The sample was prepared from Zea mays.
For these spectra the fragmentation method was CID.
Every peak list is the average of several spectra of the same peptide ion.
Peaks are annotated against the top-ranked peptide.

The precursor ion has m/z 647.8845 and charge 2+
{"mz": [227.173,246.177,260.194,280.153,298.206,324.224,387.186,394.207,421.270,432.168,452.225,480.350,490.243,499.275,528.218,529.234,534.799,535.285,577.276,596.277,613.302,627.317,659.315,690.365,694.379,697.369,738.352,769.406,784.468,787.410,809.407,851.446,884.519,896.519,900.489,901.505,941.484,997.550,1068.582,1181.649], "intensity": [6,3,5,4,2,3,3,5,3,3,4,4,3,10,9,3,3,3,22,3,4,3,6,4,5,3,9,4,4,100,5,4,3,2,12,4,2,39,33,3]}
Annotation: {"y2": 260.194, "y4": 490.243, "y5": 577.276, "y6": 690.365, "y7": 787.410, "y7^2": 394.207, "y8": 900.489, "y9": 997.550, "y9^2": 499.275, "y10": 1068.582, "y10^2": 534.799, "y11": 1181.649, "b2": 227.173, "b3": 298.206, "y7-H2O": 769.406, "internal LPI": 324.224, "internal PLPI": 421.270, "internal PISDD": 528.218, "y8 13C": 901.505}
Possible peptides:
* LLAPLPISDDLK (high)
Formula: C60H103N13O18
Calculated mass: 1293.7544 Da
Backbone bonds with an ion: 9 of 11
Order taken from the database: L11-K12